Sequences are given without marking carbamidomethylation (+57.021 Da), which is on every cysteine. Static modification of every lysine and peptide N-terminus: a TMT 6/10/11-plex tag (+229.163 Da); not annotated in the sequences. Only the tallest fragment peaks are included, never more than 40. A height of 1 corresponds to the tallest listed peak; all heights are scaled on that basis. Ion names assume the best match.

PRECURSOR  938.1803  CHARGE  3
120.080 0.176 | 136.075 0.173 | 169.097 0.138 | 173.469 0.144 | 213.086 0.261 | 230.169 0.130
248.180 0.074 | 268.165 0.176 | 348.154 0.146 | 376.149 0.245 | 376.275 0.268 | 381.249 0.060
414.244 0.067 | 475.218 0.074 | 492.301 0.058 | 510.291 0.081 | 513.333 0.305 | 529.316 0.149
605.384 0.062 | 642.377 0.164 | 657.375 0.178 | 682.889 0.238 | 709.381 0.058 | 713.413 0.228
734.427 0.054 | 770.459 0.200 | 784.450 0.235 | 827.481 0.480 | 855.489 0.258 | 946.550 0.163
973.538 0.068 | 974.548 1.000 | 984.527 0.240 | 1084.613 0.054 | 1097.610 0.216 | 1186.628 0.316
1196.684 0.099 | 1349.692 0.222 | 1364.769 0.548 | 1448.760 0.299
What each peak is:
120.080 imm F
136.075 imm Y
169.097 internal PA
213.086 internal PD
230.169 intact tag
268.165 internal VPA
376.149 internal PDY
376.275 y1
381.249 internal PAVL
475.218 internal PDYV
510.291 internal PAVLE
513.333 y2
529.316 b3
642.377 y3
657.375 b4
682.889 y11²⁺
713.413 y4
770.459 b5
784.450 y5
827.481 b6
855.489 y6
946.550 a7
974.548 b7
984.527 y7
1097.610 y8
1186.628 b9
1196.684 y9
1349.692 b10
1364.769 y11
1448.760 b11
Sequence: ALDQLGFPDYVPAVLEAAAEHK 0.99
PTMs: only the fixed ones
Molecular formula: C124[13C]8H204N28[15N]2O37
Theoretical neutral mass: 2811.5213 Da
Matched intensity: 90%
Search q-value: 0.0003

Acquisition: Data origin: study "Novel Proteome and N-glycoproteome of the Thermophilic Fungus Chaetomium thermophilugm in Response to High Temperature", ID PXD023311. The origin of the sample is Thermochaetoides thermophila. Sample conditions: strain: CGMCC 3.17990; material: mycelium; medium: CCM medium; time: 3 days growth; temperature: 30, 50 and 55 °C mixed in one TMT set; fraction: 4. Digested with trypsin. The instrument was Q Exactive Plus, and the fragmentation method was HCD.